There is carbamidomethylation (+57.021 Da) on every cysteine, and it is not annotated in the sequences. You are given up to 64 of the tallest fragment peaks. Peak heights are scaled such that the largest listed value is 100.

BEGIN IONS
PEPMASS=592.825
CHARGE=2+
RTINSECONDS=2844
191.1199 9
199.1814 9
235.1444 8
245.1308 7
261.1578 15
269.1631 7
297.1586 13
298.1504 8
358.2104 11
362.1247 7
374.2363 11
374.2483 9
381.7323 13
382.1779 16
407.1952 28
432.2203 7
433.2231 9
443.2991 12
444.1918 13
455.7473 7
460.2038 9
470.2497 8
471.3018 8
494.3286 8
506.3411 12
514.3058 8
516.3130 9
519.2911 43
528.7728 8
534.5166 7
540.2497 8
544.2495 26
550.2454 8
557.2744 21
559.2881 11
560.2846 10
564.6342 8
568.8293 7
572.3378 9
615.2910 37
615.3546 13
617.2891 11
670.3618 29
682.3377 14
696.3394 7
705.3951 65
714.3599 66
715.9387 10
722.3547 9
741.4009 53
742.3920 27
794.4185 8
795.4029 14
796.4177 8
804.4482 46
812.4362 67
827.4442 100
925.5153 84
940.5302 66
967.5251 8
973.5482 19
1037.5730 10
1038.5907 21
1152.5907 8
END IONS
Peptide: FPLLVAHMEK (99%)
Chemical formula: C56H89N13O13S
Explained intensity: 34%
Protein's organism: Homo sapiens
Observed mass: 1183.635 Da
Residues whose order the peaks leave open: M8-K10
Peak labels: 245.1308 b(2) | 358.2104 b(3) | 407.1952 y(3) | 443.2991 a(4) | 471.3018 b(4) | 519.2911 y(9)++ | 544.2495 y(4) | 615.2910 y(5) | 696.3394 y(6)-H2O | 714.3599 y(6) | 827.4442 y(7) | 940.5302 y(8) | 1037.5730 y(9)

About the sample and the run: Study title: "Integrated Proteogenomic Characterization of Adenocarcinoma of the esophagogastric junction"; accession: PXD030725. Source species: Homo sapiens. Sample conditions: material: esophagogastric junction tissue. The proteins underwent trypsin digestion. Source instrument: autoflex.